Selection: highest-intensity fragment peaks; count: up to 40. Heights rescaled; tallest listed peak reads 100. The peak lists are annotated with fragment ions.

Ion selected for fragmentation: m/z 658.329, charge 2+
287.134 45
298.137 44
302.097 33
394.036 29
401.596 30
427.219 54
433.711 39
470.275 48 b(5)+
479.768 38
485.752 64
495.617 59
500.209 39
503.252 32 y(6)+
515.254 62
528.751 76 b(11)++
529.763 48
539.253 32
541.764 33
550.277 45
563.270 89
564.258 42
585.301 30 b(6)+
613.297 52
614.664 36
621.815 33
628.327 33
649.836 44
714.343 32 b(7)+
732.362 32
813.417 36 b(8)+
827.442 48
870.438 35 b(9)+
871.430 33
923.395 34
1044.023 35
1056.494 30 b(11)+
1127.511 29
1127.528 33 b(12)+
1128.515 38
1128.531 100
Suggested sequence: GKVNADEVGGEALG [very strong]
Share of listed intensity explained: 20%; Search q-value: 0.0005; Order not fixed by the main ion series: G1-A5, G10-E11, L13-G14

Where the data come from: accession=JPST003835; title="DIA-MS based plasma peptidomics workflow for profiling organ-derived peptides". The origin of the sample is Mus musculus. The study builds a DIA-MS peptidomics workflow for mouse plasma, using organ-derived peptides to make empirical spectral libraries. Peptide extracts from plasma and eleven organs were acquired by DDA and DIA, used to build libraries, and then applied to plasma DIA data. Experimental condition: material: plasma; extract: endogenous peptide extract. Digestion protocol: none (no protease). Acquired on timsTOF HT.